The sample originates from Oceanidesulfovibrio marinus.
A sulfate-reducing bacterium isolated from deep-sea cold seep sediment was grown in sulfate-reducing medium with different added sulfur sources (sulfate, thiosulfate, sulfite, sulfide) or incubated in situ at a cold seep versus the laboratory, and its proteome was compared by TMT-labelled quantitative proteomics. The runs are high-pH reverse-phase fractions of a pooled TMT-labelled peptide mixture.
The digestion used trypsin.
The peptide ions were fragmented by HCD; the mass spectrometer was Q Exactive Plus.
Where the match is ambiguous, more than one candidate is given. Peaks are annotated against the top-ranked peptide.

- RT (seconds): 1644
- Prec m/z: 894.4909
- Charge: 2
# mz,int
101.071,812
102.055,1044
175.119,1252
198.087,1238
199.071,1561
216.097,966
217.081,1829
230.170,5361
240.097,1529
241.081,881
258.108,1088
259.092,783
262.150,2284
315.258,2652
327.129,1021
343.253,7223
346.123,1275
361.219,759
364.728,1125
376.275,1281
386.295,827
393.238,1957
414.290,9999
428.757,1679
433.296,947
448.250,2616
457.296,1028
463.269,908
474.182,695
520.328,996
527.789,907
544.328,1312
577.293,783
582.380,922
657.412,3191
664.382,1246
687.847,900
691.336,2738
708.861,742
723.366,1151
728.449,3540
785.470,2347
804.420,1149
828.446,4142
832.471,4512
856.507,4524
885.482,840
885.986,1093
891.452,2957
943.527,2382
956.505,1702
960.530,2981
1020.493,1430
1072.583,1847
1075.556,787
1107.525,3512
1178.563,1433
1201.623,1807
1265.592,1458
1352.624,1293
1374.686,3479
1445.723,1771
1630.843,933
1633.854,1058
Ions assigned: 101.071 [imm Q], 198.087 [internal-AGS-H2O], 216.097 [internal-AGS], 230.170 [tag ion], 315.258 [a1], 343.253 [b1], 376.275 [y1], 386.295 [a2], 414.290 [b2], 433.296 [y2], 520.328 [y3], 582.380 [b4], 664.382 [y5], 687.847 [y12++], 723.366 [y13++], 828.446 [b6], 832.471 [y7], 885.482 [parent-H2O++], 885.986 [parent-H2O++ M+1], 956.505 [b7], 960.530 [y8], 1075.556 [y9], 1374.686 [y12], 1445.723 [y13]
Candidate sequences:
* [TMT6plex]-IAPAMDQPAGSSGK[TMT6plex] (99%)
Calculated monoisotopic mass: 1786.9653 Da
Error: +1.1 ppm
Matched intensity: 46%
From protein: Glycolate oxidase iron-sulfur subunit (DQK91_10495, A0A6P1ZFR7)